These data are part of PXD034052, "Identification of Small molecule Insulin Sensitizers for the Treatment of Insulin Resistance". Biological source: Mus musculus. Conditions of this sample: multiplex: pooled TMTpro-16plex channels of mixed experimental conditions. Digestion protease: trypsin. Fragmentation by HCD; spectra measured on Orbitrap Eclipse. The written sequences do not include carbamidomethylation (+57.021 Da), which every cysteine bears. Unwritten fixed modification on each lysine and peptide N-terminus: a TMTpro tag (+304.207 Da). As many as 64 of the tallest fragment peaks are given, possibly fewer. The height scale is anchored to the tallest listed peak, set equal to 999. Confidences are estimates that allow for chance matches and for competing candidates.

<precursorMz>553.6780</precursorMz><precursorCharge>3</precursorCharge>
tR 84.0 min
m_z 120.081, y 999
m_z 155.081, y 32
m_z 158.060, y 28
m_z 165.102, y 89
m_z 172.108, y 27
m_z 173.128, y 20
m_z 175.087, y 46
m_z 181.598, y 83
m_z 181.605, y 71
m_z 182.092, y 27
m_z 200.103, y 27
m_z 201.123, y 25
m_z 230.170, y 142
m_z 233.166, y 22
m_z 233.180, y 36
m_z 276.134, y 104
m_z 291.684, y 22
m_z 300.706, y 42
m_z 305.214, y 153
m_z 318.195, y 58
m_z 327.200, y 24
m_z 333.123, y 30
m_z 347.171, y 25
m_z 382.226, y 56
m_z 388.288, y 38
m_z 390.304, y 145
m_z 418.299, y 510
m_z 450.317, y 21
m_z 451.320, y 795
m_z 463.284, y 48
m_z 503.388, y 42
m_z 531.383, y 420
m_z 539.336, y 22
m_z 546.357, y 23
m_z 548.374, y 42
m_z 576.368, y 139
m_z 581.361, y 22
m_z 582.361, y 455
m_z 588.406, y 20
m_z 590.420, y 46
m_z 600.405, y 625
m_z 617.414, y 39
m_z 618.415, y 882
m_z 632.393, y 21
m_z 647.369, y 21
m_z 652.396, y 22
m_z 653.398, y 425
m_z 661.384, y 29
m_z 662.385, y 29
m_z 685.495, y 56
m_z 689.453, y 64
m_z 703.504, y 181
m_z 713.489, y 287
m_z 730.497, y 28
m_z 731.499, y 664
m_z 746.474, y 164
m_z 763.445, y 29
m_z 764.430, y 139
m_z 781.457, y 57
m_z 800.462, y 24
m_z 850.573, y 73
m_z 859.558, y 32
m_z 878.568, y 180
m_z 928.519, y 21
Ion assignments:
y1	451.320
y2	582.361
y2++	291.684
y3	653.398
y3++	327.200
y4	781.457
y5	928.519
b1	418.299
b2	531.383
b3	618.415
b4	731.499
b5	878.568
y4-H2O	763.445
y4-NH3	764.430
b3-H2O	600.405
b4-H2O	713.489
a1	390.304
a2	503.388
a3	590.420
a4	703.504
a5	850.573
internal QA-CO	172.108
internal IS-CO	173.128
internal QA	200.103
internal IS	201.123
internal FQ	276.134
internal FQA	347.171
F immonium	120.081
whole tag	305.214
Proposed sequence: LISLFQAMK, almost certain
Modified residues: only the fixed ones | Molecular formula: C65[13C]14H133N13[15N]4O18S | Monoisotopic mass: 1658.0086 Da | Precursor error: +2.1 ppm | Backbone bonds with an ion: 8 of 8 | Residues the ladder does not order: none